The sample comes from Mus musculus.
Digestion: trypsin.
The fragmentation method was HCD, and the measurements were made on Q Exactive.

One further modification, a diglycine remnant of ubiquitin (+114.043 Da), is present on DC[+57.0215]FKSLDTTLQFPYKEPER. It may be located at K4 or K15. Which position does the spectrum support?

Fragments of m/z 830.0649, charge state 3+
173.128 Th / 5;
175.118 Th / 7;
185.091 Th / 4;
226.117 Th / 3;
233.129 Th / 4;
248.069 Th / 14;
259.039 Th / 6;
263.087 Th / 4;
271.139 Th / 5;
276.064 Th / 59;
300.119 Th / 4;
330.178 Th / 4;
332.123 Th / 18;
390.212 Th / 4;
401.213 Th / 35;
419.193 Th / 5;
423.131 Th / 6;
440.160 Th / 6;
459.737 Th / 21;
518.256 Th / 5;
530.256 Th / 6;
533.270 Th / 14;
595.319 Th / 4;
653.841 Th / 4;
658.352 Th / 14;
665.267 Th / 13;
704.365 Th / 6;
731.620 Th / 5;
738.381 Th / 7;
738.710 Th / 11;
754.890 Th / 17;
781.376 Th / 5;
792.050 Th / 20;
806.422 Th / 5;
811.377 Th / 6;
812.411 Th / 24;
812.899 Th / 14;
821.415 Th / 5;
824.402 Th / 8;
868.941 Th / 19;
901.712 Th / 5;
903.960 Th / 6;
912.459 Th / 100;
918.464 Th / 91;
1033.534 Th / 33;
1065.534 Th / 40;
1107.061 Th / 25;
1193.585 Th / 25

Putting the modification on K4 matches y15++ at 912.459, y7 at 918.464 and y8 at 1065.534; putting it on K15 does not. The site is K4, and the peptide is written DC[+57.0215]FK[+114.0429]SLDTTLQFPYKEPER.

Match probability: 99%
Identified fragments: y1 = 175.118, y3 = 401.213, y4 = 530.256, y5 = 658.352, y6 = 821.415, y7 = 918.464, y7++ = 459.737, y8 = 1065.534, y8++ = 533.270, y9 = 1193.585, y10++ = 653.841, y11++ = 704.365, y12++ = 754.890, y13++ = 812.411, y14++ = 868.941, y15++ = 912.459, y16++ = 1033.534, y17++ = 1107.061, y17+++ = 738.381, b2 = 276.064, b3 = 423.131, b4 = 665.267, a2 = 248.069, int K[+114.0429]S = 330.178, int FK[+114.0429] = 390.212, int PYKE = 518.256, y17+++ isotope = 738.710